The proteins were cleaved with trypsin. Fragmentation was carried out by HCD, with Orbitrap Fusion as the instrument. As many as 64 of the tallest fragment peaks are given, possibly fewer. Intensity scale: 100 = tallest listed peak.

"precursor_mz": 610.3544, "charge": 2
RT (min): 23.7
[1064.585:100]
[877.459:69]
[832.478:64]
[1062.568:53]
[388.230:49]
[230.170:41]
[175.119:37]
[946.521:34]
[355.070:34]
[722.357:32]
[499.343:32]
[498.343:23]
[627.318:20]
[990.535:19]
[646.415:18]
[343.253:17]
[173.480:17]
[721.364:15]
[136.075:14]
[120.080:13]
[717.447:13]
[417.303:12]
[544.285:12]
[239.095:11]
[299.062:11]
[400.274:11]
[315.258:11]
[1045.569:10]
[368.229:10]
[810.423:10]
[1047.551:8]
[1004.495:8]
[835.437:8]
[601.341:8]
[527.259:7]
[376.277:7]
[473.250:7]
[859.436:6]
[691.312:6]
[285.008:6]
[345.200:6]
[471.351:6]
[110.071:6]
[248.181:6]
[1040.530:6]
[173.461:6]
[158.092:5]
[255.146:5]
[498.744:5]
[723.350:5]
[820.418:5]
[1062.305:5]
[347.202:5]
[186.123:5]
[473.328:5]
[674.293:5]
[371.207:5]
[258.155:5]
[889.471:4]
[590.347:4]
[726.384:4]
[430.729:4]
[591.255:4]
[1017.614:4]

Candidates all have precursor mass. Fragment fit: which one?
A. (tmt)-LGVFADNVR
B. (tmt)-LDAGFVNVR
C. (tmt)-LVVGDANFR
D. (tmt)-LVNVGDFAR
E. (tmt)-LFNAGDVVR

A. Matching b and y ions: 13 for A, 7 for B, 4 for C, 4 for D and 5 for E.

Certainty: 0.99
Labelled peaks: [(120.080, "imm. F"), (158.092, "y1-17"), (175.119, "y1"), (230.170, "tag ion"), (315.258, "a1"), (343.253, "b1"), (371.207, "y3-17"), (388.230, "y3"), (400.274, "b2"), (471.351, "a3"), (499.343, "b3"), (601.341, "p-18(2+)"), (646.415, "b4"), (717.447, "b5"), (721.364, "y6"), (820.418, "y7"), (832.478, "b6"), (859.436, "y8-18"), (877.459, "y8"), (946.521, "b7"), (1045.569, "b8")]